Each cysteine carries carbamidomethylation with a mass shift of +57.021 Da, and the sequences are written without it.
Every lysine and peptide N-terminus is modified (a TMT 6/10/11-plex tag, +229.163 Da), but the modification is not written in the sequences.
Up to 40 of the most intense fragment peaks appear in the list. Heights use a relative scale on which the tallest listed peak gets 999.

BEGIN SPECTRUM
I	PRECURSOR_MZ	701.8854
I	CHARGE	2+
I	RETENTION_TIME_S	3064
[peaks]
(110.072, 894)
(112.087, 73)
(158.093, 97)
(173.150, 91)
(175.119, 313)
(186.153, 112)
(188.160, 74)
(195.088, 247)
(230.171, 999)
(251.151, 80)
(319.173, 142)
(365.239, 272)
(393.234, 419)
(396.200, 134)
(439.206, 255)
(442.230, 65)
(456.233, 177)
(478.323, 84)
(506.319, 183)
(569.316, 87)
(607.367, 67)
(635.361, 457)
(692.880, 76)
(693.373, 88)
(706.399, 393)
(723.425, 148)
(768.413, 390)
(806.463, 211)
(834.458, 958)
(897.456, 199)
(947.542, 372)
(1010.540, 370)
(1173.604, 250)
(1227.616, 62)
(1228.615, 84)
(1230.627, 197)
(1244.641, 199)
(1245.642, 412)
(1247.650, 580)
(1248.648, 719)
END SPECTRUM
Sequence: YLEAQIHGSR
Confidence: 99%
PTMs: only the fixed ones
Theoretical neutral mass: 1401.7568 Da
Error: -0.4 ppm
Bond coverage: 8 of 9
Observed mass: 1401.756 Da
Fragment annotation: 230.17 is whole tag; 834.46 is b5; 110.07 is immonium H; 635.36 is b3; 393.23 is b1; 706.40 is b4; 768.41 is y7; 947.54 is b6; 1010.54 is y9; 175.12 is y1; 365.24 is a1; 439.21 is y4-NH3; 195.09 is internal HG; 806.46 is a5; 897.46 is y8; 506.32 is b2; 456.23 is y4; 319.17 is y3; 158.09 is y1-NH3; 693.37 is parent-NH3^2+; 569.32 is y5; 478.32 is a2; 251.15 is internal IH; 692.88 is parent-H2O^2+; 112.09 is immonium R-NH3; 607.37 is a3; 442.23 is internal LEAQ

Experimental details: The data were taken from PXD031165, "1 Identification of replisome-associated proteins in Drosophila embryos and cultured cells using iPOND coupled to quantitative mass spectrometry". organism=Drosophila melanogaster. Sample details: extract: iPOND streptavidin pull-down of EdU-labelled nascent chromatin; multiplexed conditions: EdU pulse and thymidine chase replicates. Digestion enzyme: trypsin. Spectra were acquired by HCD fragmentation.